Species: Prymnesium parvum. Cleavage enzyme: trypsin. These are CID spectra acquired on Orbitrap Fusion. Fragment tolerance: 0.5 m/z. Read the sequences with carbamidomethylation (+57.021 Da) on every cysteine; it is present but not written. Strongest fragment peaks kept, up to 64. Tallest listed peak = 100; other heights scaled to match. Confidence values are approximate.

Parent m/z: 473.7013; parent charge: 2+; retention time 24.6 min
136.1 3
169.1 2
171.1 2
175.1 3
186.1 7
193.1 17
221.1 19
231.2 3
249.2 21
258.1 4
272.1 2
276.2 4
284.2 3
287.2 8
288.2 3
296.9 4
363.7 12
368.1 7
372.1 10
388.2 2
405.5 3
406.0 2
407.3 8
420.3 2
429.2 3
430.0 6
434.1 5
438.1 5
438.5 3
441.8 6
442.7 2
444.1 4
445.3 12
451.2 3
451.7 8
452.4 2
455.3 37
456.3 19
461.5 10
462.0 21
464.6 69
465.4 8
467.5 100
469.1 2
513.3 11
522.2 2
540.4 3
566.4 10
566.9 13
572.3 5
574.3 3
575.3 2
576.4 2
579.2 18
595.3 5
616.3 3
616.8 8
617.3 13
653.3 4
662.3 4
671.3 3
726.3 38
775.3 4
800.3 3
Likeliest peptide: GYM[Oxidation]TAMEK (confident, 99%)
Mods: oxidation on M3; Molecular formula: C39H63N9O14S2; Calculated monoisotopic mass: 945.3936 Da; Explained intensity: 37%; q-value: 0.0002; Observed mass: 945.388 Da
Fragment ions: 136.1 is immonium Y, 193.1 is a2, 221.1 is b2, 258.1 is y2-18, 276.2 is y2, 363.7 is y6(2+), 368.1 is b3, 407.3 is y3, 445.3 is y7(2+), 451.2 is b4-18, 464.6 is parent-18(2+), 469.1 is b4, 522.2 is b5-18, 540.4 is b5, 579.2 is y5, 653.3 is b6-18, 671.3 is b6, 726.3 is y6, 800.3 is b7